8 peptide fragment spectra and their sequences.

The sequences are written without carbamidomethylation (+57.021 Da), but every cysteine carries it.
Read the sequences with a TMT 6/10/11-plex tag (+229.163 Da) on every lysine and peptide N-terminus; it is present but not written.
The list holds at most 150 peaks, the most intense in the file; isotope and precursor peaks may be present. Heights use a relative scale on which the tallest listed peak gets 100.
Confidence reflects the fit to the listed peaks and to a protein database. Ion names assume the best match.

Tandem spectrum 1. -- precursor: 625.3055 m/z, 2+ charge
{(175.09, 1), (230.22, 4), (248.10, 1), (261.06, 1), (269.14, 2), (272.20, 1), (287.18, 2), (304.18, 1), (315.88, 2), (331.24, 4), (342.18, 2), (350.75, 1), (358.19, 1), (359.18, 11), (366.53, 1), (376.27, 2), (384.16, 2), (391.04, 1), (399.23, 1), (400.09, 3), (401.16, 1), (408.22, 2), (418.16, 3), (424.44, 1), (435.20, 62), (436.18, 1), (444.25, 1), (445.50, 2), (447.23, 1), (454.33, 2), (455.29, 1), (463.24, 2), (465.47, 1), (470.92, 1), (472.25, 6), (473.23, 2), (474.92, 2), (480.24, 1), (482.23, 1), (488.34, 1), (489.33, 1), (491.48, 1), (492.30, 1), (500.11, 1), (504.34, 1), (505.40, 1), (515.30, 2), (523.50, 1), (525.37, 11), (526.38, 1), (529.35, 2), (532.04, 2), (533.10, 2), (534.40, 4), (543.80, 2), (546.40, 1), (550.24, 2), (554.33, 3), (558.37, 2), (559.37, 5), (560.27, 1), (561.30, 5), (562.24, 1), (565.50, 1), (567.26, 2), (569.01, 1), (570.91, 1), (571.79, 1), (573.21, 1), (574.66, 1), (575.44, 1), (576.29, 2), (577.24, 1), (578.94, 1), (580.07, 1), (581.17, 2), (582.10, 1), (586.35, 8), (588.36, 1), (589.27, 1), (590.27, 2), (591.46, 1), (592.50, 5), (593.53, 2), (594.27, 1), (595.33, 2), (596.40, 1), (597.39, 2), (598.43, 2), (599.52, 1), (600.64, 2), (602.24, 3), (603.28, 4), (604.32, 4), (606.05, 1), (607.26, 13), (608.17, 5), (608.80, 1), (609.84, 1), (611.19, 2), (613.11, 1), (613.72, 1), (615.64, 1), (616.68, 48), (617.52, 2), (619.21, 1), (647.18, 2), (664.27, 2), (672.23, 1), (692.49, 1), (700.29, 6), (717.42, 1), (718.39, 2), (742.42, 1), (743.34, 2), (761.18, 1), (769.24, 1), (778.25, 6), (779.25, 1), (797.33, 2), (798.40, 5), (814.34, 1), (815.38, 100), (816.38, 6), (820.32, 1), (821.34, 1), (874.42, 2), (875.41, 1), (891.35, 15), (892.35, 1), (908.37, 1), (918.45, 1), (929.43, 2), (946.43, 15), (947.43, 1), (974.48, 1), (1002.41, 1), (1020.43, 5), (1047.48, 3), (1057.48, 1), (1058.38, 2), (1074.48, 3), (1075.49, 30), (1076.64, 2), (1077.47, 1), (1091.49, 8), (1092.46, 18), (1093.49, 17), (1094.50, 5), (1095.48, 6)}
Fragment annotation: 435.20 y3 +MER; 550.24 y4 +D; 664.27 y5 +N; 778.25 y6 +N; 891.35 y7 +L; 359.18 b1 +E; 472.25 b2 +L; 586.35 b3 +N; 700.29 b4 +N; 815.38 b5 +D; 946.43 b6 +M; 1075.49 b7 +E; 287.18 y2-NH3; 418.16 y3-NH3; 533.10 y4-NH3; 798.40 b5-NH3; 1058.38 b7-NH3; 331.24 a1; 558.37 a3; 1047.48 a7; 616.68 prec-H2O++; 436.18 y3 13C; 473.23 b2 13C; 779.25 y6 13C; 816.38 b5 13C; 892.35 y7 13C; 947.43 b6 13C; 1076.64 b7 13C
Candidate sequences:
#1 ELNNDMER	99%
Modified residues: only the fixed ones
Backbone bonds with an ion: 7 of 7

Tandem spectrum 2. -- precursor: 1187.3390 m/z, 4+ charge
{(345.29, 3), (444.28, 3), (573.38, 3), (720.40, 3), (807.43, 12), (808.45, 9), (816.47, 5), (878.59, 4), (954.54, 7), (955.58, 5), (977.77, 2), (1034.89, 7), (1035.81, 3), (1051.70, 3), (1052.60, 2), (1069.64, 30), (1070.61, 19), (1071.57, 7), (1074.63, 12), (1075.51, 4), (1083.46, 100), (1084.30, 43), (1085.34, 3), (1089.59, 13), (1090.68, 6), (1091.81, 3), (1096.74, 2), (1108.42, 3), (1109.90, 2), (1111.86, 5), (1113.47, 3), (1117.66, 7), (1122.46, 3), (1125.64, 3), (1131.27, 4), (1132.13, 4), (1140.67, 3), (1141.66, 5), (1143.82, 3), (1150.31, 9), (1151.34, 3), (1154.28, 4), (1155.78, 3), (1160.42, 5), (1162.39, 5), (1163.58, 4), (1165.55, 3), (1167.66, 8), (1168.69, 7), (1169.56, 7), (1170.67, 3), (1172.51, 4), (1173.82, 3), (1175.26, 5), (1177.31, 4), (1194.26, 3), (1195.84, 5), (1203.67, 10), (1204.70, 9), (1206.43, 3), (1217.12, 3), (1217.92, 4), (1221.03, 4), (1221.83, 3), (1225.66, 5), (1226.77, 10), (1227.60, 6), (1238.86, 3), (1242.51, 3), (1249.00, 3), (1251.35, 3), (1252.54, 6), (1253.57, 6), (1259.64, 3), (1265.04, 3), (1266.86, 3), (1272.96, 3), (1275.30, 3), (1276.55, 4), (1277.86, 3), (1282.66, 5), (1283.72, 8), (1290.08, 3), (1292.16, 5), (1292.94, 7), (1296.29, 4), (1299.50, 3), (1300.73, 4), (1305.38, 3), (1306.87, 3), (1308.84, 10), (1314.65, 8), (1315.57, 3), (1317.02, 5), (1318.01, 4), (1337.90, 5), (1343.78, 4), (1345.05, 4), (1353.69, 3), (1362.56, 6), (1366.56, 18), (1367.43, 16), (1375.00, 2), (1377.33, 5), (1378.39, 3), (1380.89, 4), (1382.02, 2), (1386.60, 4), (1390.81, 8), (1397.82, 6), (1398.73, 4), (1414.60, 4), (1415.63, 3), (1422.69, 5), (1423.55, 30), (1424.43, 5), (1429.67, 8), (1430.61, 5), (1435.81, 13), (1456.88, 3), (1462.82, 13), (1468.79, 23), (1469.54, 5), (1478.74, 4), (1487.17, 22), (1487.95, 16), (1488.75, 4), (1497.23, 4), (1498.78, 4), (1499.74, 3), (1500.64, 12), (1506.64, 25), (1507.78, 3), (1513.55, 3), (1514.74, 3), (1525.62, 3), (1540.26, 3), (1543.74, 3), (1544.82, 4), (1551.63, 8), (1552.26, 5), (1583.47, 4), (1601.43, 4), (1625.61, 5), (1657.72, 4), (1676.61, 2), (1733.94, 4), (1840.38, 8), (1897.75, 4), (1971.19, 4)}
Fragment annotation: 345.29 y3 +IGR; 573.38 y5 +EV; 720.40 y6 +F; 807.43 y7 +S; 954.54 y8 +F; 1069.64 y9 +D; 1225.66 y11 +GV; 1397.82 y13 +DG; 1498.78 y14 +T; 816.47 b6; 1089.59 b8 +CI; 1203.67 b9 +N; 1300.73 b10 +P; 1543.74 b12 +QD; 1083.46 b15++ +YTK; 1366.56 b20++; 1487.17 b22++ +LQ; 1551.63 b23++ +E; 955.58 y8 13C; 1070.61 y9 13C; 1090.68 b8 13C; 1204.70 b9 13C; 1398.73 y13 13C; 1499.74 y14 13C
Candidate sequences:
#1 ELGATDCINPQDYTKPIQEVLQEM(ox)TDGGVDFSFEVIGR	98%
Modified residues: oxidation on M24
Backbone bonds with an ion: 18 of 37

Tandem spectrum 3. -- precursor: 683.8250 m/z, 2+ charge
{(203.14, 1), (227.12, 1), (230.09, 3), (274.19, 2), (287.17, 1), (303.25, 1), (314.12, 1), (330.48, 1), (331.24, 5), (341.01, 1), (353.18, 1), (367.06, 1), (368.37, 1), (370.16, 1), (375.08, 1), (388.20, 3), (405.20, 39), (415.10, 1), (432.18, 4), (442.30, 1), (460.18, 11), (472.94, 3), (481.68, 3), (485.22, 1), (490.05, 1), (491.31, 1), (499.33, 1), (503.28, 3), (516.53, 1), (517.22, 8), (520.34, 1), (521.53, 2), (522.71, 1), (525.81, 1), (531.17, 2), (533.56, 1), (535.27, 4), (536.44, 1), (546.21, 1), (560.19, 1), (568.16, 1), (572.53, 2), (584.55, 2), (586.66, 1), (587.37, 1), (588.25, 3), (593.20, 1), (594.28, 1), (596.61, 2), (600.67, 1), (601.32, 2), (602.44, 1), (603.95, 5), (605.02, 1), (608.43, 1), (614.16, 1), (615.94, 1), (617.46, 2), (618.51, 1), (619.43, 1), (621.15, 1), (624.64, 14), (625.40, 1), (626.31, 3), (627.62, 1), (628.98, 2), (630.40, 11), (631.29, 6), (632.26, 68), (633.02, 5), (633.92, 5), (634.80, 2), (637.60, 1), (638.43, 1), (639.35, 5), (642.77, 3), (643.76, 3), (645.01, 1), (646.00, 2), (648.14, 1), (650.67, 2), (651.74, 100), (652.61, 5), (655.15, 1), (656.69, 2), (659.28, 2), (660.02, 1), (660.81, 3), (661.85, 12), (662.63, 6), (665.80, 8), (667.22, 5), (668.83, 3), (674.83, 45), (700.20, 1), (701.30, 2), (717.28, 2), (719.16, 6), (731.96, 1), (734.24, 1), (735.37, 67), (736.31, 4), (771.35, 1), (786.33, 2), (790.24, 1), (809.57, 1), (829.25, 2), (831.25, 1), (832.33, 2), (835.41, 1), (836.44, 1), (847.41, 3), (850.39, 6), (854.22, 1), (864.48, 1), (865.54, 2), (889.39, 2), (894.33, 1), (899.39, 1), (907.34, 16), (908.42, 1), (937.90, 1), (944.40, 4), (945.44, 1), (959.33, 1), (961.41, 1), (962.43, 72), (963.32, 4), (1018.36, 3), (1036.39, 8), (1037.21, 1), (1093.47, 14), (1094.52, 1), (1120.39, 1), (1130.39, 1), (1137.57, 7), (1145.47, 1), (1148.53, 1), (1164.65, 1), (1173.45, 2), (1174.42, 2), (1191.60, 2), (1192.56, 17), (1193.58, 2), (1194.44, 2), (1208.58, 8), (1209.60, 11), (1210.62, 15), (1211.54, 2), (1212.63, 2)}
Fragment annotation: 405.20 y3 +MVR; 735.37 y6 +SQD; 850.39 y7 +D; 907.34 y8 +G; 1036.39 y9 +E; 331.24 b1 +T; 460.18 b2 +E; 517.22 b3 +G; 632.26 b4 +D; 719.16 b5 +S; 847.41 b6 +Q; 962.43 b7 +D; 1093.47 b8 +M; 1192.56 b9 +V; 388.20 y3-NH3; 503.28 y4-NH3; 630.40 y5-H2O; 832.33 y7-H2O; 1018.36 y9-H2O; 701.30 b5-H2O; 944.40 b7-H2O; 432.18 a2; 674.83 prec-H2O++; 736.31 y6 13C; 908.42 y8 13C; 945.44 b7-H2O 13C; 963.32 b7 13C; 1037.21 y9 13C; 1094.52 b8 13C; 1193.58 b9 13C
Candidate sequences:
#1 TEGDSQDMVR	99%
Modified residues: only the fixed ones
Backbone bonds with an ion: 9 of 9

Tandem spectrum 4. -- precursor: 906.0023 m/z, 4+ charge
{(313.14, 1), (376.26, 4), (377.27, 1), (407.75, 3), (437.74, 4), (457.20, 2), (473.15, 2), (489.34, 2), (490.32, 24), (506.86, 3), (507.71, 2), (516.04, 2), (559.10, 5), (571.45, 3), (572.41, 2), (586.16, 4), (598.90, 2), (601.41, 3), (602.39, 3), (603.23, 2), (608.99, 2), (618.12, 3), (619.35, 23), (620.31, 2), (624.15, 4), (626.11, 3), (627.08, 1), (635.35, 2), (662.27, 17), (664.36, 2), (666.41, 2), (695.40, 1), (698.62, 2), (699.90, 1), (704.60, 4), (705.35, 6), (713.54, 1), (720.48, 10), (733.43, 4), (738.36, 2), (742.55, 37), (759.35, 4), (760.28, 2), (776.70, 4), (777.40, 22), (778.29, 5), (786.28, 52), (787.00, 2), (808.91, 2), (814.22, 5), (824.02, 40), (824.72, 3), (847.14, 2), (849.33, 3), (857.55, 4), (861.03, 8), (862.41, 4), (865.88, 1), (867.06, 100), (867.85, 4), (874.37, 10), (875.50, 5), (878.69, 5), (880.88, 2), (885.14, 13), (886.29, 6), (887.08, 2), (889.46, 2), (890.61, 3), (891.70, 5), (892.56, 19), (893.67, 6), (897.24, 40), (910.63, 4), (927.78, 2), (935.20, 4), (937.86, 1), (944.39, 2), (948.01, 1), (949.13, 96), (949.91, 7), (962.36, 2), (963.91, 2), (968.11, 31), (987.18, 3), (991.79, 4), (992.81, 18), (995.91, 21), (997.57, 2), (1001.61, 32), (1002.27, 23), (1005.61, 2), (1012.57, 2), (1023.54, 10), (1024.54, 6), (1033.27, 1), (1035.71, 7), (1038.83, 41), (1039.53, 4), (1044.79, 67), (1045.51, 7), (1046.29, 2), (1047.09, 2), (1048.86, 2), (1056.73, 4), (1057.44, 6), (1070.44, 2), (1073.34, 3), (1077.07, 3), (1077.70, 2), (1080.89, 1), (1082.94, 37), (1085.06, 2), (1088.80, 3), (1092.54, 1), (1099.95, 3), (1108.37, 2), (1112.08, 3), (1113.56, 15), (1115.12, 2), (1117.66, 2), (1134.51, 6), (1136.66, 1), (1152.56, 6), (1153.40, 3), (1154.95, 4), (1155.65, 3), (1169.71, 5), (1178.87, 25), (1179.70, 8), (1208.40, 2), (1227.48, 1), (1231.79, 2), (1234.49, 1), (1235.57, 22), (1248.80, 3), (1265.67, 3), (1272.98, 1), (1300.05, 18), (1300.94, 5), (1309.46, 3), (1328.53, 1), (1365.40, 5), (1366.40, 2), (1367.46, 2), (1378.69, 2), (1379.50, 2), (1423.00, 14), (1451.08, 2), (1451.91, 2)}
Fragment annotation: 376.26 y1 +K; 490.32 y2 +N; 619.35 y3 +E; 720.48 y4 +T; 777.40 y5 +G; 892.56 y6 +D; 1023.54 y7 +M; 1152.56 y8 +E; 1265.67 y9 +I; 1112.08 y15++; 992.81 b11++; 662.27 b11+++; 1056.73 b12++ +Q; 1113.56 b13++ +L; 742.55 b13+++; 1178.87 b14++ +M; 786.28 b14+++; 1235.57 b15++ +I; 824.02 b15+++; 1300.05 b16++ +E; 867.06 b16+++; 1365.40 b17++ +M; 1423.00 b18++ +D; 949.13 b18+++; 968.11 b19+++ +G; 1001.61 b20+++ +T; 1044.79 b21+++ +E; 1082.94 b22+++ +N; 874.37 y6-H2O; 1134.51 y8-H2O; 377.27 y1 13C; 620.31 y3 13C; 778.29 y5 13C; 893.67 y6 13C; 1024.54 y7 13C; 1153.40 y8 13C
Candidate sequences:
#1 KLNVVEQEKIDQLMIEMDGTENK	99%
Modified residues: only the fixed ones
Backbone bonds with an ion: 13 of 22

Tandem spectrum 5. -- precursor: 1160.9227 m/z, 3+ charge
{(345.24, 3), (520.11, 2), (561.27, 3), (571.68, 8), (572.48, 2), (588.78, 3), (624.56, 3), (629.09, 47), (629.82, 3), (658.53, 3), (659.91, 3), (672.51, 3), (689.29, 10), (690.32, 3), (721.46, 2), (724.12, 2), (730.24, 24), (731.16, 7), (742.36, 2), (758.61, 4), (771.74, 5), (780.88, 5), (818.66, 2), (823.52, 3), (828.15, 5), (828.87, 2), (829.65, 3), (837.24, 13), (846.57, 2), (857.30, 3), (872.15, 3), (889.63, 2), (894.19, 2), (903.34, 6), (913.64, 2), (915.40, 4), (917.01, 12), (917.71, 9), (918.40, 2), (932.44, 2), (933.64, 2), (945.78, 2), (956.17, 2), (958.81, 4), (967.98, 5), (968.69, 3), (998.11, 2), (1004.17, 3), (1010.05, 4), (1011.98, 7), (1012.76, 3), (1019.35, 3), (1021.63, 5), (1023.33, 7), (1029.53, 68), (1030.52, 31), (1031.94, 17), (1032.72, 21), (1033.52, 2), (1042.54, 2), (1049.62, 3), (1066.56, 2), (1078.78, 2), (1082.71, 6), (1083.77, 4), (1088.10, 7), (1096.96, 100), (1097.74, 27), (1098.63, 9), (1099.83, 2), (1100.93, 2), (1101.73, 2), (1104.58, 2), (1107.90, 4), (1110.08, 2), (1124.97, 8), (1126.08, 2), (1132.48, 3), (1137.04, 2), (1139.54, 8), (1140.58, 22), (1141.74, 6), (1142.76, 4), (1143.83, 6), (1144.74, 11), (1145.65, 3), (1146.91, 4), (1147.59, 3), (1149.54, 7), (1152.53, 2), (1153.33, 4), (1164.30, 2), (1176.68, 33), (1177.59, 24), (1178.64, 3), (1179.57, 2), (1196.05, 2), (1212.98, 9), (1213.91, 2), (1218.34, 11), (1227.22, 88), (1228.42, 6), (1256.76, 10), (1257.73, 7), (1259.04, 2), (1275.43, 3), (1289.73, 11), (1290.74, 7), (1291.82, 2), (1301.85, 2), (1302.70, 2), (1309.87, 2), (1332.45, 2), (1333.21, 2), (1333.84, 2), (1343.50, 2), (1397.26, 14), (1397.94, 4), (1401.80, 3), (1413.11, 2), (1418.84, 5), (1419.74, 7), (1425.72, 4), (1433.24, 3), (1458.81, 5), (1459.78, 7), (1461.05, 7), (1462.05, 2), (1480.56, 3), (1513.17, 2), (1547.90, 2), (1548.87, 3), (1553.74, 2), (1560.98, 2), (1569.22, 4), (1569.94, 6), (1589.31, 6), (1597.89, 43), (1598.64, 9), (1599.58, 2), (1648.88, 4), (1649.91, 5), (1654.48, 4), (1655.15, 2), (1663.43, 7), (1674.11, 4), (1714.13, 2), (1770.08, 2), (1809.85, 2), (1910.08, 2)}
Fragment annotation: 561.27 y5; 689.29 y7 +GA; 1029.53 y10 +PNE; 1176.68 y11 +F; 1289.73 y12 +I; 1418.84 y13 +E; 1648.88 y15 +TE; 1011.98 y18++ +TLC; 1256.76 b7; 629.09 b7++; 1458.81 b9 +SD; 730.24 b9++; 837.24 b11++ +TL; 917.01 b12++ +C; 1031.94 b14++ +TE; 1096.96 b15++ +E; 690.32 y7 13C; 1030.52 y10 13C; 1177.59 y11 13C; 1257.73 b7 13C; 1290.74 y12 13C; 1649.91 y15 13C
Candidate sequences:
#1 DLLNKVDSDTLCTEEIFPNEGAGTDLR	99%
Modified residues: only the fixed ones
Backbone bonds with an ion: 10 of 26

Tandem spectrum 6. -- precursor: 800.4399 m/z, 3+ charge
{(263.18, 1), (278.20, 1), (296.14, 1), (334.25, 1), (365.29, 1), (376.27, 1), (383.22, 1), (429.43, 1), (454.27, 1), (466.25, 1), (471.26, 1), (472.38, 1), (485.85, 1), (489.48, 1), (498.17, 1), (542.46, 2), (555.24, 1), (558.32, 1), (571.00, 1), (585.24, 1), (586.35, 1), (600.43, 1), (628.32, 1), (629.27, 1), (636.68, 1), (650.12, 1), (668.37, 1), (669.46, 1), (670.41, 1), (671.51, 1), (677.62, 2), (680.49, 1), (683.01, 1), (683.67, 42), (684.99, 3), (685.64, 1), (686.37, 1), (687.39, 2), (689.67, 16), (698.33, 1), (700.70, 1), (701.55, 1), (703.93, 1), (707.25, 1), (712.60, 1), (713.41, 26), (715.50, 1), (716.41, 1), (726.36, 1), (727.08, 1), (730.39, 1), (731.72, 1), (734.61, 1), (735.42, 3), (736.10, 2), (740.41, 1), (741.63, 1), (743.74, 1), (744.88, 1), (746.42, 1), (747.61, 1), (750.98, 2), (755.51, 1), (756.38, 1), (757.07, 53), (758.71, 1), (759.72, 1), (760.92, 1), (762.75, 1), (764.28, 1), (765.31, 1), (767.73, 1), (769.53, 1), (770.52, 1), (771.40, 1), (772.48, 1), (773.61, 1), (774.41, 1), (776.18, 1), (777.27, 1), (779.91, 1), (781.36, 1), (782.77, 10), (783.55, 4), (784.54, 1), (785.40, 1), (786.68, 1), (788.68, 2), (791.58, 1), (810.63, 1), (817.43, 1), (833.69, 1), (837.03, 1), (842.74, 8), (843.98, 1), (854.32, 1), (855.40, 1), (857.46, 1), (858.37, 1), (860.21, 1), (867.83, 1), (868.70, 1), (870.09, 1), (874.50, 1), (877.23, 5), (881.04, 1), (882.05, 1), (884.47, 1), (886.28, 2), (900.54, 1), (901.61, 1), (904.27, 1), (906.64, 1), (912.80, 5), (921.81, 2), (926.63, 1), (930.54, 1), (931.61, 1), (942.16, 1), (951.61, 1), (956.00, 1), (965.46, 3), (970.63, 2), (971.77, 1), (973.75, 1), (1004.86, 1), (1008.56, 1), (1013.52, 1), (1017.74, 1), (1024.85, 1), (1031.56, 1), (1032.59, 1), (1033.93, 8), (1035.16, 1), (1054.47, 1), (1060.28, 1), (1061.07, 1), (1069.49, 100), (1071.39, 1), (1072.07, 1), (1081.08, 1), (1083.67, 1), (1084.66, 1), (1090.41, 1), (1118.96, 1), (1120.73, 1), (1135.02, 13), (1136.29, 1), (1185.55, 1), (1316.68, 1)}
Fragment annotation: 684.99 b11++; 735.42 b12++ +T; 842.74 b14++ +LT; 886.28 b15++ +S; 965.46 b17++ +AS; 1033.93 b18++ +H; 1069.49 b19++ +A; 1135.02 b20++ +M; 782.77 b13-H2O++; 877.23 b15-H2O++
Candidate sequences:
#1 EISQLGIIGDITLTSASHAMI	90%
Modified residues: only the fixed ones
Backbone bonds with an ion: 8 of 20

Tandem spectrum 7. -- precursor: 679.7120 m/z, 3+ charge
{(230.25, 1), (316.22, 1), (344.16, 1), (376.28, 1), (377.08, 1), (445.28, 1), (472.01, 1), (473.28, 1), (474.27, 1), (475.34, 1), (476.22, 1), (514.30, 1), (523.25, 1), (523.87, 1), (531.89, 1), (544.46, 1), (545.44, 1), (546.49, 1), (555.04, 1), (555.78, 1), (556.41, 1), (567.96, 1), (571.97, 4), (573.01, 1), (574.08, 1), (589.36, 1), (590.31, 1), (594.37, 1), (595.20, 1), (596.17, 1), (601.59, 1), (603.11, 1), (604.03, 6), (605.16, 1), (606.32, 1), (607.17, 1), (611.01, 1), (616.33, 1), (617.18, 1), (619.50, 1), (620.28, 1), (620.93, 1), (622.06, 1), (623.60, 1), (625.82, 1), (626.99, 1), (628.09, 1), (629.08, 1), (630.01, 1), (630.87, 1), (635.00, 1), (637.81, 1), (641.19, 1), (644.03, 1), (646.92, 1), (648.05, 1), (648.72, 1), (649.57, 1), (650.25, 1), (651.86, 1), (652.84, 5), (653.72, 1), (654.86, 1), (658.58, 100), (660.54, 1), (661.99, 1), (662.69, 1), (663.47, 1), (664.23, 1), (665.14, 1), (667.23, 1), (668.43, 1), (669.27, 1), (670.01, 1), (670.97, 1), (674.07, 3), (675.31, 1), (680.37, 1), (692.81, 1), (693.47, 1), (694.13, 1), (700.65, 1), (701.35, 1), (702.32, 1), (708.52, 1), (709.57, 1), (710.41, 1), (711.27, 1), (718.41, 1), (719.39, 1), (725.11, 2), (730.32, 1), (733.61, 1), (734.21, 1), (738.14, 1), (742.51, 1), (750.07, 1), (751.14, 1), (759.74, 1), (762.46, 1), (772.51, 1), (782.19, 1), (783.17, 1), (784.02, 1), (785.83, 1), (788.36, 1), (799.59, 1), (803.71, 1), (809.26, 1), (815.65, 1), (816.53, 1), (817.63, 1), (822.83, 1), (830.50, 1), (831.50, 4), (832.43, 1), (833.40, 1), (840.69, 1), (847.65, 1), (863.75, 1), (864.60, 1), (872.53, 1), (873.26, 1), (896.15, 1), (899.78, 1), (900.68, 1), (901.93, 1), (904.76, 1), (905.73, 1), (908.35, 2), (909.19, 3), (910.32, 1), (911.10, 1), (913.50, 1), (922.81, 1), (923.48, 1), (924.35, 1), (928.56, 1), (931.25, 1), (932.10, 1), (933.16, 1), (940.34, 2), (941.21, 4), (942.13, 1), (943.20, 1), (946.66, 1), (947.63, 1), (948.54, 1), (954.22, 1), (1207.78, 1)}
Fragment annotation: 652.84 y7++; 604.03 b6++; 674.07 prec-H2O+++
Candidate sequences:
#1 NEM(ox)NKDLENVK	90%
Modified residues: oxidation on M3
Backbone bonds with an ion: 2 of 10

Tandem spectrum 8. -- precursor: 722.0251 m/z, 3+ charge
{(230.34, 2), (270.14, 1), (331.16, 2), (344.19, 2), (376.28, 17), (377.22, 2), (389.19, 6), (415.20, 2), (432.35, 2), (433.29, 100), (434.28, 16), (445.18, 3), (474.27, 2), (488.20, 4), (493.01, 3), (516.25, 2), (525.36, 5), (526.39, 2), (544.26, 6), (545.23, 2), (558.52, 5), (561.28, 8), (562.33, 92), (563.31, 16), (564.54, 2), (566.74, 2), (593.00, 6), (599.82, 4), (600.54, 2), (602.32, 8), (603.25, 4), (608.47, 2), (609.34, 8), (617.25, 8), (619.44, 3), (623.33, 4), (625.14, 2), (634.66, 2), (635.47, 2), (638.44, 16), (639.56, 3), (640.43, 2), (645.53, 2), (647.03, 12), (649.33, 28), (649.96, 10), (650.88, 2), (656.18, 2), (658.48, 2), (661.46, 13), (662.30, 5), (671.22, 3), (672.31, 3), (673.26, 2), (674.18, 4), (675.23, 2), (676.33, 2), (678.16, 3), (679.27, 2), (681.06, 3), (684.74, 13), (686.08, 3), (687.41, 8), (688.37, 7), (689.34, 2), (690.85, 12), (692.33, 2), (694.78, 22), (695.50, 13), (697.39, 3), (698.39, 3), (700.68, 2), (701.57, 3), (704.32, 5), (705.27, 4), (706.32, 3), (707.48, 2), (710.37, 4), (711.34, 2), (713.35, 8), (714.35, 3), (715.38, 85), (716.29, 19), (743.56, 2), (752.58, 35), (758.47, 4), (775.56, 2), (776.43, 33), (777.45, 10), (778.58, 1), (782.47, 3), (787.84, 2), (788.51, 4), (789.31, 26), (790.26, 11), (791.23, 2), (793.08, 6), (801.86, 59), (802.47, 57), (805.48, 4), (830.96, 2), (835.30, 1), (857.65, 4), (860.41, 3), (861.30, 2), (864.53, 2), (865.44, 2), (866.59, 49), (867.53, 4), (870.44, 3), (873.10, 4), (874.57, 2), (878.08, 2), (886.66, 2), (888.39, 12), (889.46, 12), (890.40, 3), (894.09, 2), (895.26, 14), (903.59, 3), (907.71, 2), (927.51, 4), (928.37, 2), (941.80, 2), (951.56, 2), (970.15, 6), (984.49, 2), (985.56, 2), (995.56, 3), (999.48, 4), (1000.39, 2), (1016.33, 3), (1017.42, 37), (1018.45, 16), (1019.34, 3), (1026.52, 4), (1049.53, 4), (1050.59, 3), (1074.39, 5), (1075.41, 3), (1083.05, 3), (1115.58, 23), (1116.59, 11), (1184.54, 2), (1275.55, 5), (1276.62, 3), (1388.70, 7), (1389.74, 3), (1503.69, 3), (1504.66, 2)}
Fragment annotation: 376.28 y1 +K; 433.29 y2 +G; 562.33 y3 +E; 661.46 y4 +V; 776.43 y5 +D; 889.46 y6 +I; 1049.53 y7 +C; 525.36 y7++; 619.44 y9++ +GM; 474.27 b2 +DE; 602.32 b3 +Q; 715.38 b4 +I; 927.51 b6 +PD; 984.49 b7 +G; 1115.58 b8 +M; 1275.55 b9 +C; 638.44 b9++; 1388.70 b10 +I; 694.78 b10++; 1503.69 b11 +D; 752.58 b11++; 801.86 b12++ +V; 866.59 b13++ +E; 895.26 b14++ +G; 758.47 y5-H2O; 697.39 b4-H2O; 698.39 b4-NH3; 377.22 y1 13C; 434.28 y2 13C; 563.31 y3 13C; 603.25 b3 13C; 662.30 y4 13C; 716.29 b4 13C; 777.45 y5 13C; 890.40 y6 13C; 928.37 b6 13C; 985.56 b7 13C; 1050.59 y7 13C; 1116.59 b8 13C; 1276.62 b9 13C; 1389.74 b10 13C; 1504.66 b11 13C
Candidate sequences:
#1 DEQIPDGMCIDVEGK	99%
Modified residues: only the fixed ones
Backbone bonds with an ion: 12 of 14

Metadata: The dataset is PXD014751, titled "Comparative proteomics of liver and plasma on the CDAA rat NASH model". The origin of the sample is Rattus norvegicus. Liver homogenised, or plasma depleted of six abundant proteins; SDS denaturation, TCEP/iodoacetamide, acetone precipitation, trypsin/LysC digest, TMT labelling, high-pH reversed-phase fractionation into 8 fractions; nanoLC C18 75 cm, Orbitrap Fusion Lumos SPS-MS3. Sample conditions: strain: Han Wistar (RjHan:WI); time: 12 weeks on diet; diet: CDAA and CSAA animals mixed in one TMT plex. The peptides come from proteins digested with trypsin. Acquisition: CID on Orbitrap Fusion Lumos. Low-resolution MS/MS; allow 0.5 m/z on fragment masses.